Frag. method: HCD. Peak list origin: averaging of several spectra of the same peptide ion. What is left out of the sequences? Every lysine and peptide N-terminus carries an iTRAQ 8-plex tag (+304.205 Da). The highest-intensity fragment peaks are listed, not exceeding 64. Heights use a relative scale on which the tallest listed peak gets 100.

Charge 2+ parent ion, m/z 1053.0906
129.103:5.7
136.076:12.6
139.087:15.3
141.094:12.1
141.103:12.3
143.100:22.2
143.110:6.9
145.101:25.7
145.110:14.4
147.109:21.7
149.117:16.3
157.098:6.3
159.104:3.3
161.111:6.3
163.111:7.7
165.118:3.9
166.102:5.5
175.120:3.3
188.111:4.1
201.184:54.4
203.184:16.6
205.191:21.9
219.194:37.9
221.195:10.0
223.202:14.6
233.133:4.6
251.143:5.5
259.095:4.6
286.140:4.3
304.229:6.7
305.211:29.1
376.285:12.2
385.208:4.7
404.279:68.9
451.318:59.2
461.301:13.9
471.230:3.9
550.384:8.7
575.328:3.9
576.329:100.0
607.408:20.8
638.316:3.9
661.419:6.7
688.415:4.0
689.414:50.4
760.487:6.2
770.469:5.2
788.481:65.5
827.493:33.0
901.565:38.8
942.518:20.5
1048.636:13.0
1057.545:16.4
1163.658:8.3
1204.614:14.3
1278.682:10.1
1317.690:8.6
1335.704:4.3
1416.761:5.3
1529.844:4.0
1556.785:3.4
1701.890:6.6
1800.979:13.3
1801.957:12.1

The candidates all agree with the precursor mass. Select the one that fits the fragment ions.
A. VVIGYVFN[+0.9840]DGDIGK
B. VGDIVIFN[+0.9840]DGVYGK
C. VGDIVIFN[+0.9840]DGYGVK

C
Matched b and y fragment ions: 3 for A, 20 for B and 22 for C.

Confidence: 0.99
Ion assignments:
b3 576.329
b1 404.279
b5 788.481
y1 451.318
b4 689.414
b6 901.565
y5 827.493
intact tag 305.211
y3 607.408
y6 942.518
y7 1057.545
y8 1204.614
b2 461.301
b7 1048.636
imm(Y) 136.076
a1 376.285
b9 1278.682
y2 550.384
y9 1317.690
b8 1163.658
a4 661.419
y13 1701.890
internal GV 157.098
a5 760.487
internal GV-CO 129.103
y10 1416.761
y4 770.469
internal GDIV 385.208
b10 1335.704
internal GDI 286.140
y11 1529.844